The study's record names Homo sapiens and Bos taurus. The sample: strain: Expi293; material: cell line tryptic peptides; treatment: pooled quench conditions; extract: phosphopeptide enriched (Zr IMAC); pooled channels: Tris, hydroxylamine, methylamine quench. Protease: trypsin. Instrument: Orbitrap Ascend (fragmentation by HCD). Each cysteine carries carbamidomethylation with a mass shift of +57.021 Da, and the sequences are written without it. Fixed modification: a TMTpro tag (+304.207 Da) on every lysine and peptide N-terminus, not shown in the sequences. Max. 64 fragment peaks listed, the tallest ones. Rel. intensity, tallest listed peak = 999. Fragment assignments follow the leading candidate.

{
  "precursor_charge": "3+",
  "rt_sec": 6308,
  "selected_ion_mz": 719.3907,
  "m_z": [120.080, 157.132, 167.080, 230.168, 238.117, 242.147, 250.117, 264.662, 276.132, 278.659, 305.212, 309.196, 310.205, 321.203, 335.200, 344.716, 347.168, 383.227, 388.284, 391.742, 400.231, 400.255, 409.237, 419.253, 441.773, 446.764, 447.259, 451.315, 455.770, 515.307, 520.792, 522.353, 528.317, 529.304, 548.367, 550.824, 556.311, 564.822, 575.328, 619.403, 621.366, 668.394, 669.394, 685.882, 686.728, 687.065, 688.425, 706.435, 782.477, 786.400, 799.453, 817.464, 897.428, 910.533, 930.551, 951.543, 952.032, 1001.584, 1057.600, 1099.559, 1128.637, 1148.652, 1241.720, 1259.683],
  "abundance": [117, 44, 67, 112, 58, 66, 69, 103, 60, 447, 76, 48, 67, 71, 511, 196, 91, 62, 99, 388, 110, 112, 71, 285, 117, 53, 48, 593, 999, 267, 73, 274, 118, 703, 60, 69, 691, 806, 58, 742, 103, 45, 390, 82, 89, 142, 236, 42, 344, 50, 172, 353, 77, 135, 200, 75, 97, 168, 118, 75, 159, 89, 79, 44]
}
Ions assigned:
451.315,y1+
522.353,y2+
619.403,y3+
310.205,y3++
786.400,y4+
1099.559,y7+
419.253,b1+
556.311,b2+
278.659,b2++
669.394,b3+
335.200,b3++
782.477,b4+
391.742,b4++
910.533,b5+
455.770,b5++
1057.600,b6+
529.304,b6++
1128.637,b7+
564.822,b7++
1241.720,b8+
621.366,b8++
685.882,b9++
688.425,y4-H3PO4+
344.716,y4-H3PO4++
817.464,y5-H3PO4+
897.428,y5-H2O+
409.237,y5-H3PO4++
930.551,y6-H3PO4+
1001.584,y7-H3PO4+
1148.652,y8-H3PO4+
383.227,b4-NH3++
446.764,b5-H2O++
447.259,b5-NH3++
520.792,b6-NH3++
528.317,a2+
686.728,parent-H3PO4+++
242.147,int. LQ
276.132,int. QF
347.168,int. QFA
120.080,imm F
305.212,cleaved tag
687.065,parent-H3PO4+++ 13C
Putative peptide: NHLLQFALES(+79.97)PAK (99%)
Modified residues: phosphorylation on S10 | Molecular formula: C83[13C]14H157N20[15N]4O28P | Calculated mass: 2155.1688 Da | Matched intensity: 84% | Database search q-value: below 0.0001 | Protein match: E3 ubiquitin-protein ligase RAD18 (RAD18, Q9NS91) | Position in protein: 90-102 | Taxon: Homo sapiens | Measured neutral mass: 2155.150 Da | Order taken from the database: none